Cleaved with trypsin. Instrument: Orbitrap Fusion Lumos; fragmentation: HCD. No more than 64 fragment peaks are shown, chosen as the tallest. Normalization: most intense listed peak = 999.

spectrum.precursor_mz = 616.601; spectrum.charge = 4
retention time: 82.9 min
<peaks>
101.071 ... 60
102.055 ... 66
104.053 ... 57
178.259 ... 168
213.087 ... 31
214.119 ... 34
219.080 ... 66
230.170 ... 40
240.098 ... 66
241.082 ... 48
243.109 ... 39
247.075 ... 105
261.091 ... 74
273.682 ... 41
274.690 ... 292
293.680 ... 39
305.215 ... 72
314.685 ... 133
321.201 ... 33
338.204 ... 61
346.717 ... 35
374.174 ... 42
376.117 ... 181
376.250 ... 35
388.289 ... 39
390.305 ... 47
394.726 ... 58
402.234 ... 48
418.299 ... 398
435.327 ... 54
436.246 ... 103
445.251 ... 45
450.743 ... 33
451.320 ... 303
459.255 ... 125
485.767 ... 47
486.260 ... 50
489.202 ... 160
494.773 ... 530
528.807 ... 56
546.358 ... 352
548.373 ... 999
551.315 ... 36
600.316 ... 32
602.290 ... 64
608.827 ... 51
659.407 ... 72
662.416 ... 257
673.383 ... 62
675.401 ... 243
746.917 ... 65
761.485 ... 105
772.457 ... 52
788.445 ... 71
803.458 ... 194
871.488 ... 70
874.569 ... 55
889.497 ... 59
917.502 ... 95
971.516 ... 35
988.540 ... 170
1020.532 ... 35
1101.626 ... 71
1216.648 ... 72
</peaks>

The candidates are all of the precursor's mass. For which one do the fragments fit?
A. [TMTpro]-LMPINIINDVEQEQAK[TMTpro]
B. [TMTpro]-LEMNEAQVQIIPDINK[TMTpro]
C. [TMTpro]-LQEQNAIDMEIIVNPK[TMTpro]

C

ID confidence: confident
Matched peaks:
- 101.071: Imm-Q
- 102.055: Imm-E
- 104.053: Imm-M
- 214.119: int(VN)
- 219.080: int(DM-CO)
- 243.109: int(QN)
- 247.075: int(DM)
- 261.091: int(ME)
- 274.690: y2++
- 305.215: intact tag
- 374.174: int(MEI)
- 376.117: int(DME)
- 390.305: a1
- 418.299: b1
- 451.320: y1
- 489.202: int(IDME)
- 546.358: b2
- 548.373: y2
- 662.416: y3
- 675.401: b3
- 761.485: y4
- 803.458: b4
- 874.569: y5
- 917.502: b5
- 971.516: b6-NH3
- 988.540: b6
- 1101.626: b7
- 1216.648: b8